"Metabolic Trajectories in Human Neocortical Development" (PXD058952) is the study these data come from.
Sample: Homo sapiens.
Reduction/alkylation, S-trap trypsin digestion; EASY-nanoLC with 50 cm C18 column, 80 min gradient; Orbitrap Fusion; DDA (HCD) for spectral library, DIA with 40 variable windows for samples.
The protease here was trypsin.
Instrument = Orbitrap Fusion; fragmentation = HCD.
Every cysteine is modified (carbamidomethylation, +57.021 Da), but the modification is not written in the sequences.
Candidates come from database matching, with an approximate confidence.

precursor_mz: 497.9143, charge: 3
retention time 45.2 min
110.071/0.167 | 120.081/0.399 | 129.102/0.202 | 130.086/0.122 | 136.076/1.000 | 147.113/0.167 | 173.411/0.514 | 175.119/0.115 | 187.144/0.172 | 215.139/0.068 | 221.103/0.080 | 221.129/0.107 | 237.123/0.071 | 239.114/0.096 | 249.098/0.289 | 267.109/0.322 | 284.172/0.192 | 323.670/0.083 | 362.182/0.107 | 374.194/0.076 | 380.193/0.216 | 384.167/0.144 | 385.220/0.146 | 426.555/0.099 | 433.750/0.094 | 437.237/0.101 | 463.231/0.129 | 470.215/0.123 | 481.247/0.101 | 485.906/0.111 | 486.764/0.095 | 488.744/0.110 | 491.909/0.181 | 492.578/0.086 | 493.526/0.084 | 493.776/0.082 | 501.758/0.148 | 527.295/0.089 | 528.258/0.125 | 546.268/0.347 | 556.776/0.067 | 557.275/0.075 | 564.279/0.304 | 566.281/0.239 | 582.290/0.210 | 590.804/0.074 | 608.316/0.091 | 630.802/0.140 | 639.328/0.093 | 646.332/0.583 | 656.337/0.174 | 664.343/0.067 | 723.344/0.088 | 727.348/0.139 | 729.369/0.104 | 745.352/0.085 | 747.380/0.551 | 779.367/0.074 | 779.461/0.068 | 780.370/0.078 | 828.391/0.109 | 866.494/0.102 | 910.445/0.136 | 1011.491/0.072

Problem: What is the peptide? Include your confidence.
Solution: EHITTYTFNTHK
Reliability: 99%

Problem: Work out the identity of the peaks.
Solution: {"imm H": 110.071, "imm F": 120.081, "y1-H2O+": 129.102, "y1-NH3+": 130.086, "imm Y": 136.076, "y1+": 147.113, "internal-IT-CO": 187.144, "internal-IT": 215.139, "a2+": 239.114, "b2-H2O+": 249.098, "b2+": 267.109, "y2+": 284.172, "y5++": 323.670, "b3-H2O+": 362.182, "y6++": 374.194, "b3+": 380.193, "y3+": 385.220, "b4-H2O+": 463.231, "precursor-H2O+++": 491.909, "y9++": 556.776, "y9++ M+1": 557.275, "b5-H2O+": 564.279, "b5+": 582.290, "y5+": 646.332, "b6-H2O+": 727.348, "y6-H2O+": 729.369, "b6+": 745.352, "y6+": 747.380, "b7-H2O+": 828.391, "y7+": 910.445, "y8+": 1011.491}

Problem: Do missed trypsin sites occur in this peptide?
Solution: No missed cleavages.

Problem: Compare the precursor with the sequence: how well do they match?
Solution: Since the calculated m/z is 497.9124, the error works out to +3.8 ppm.

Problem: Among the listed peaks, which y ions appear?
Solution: y1, y2, y3, y5, y6, y7, y8 and y9.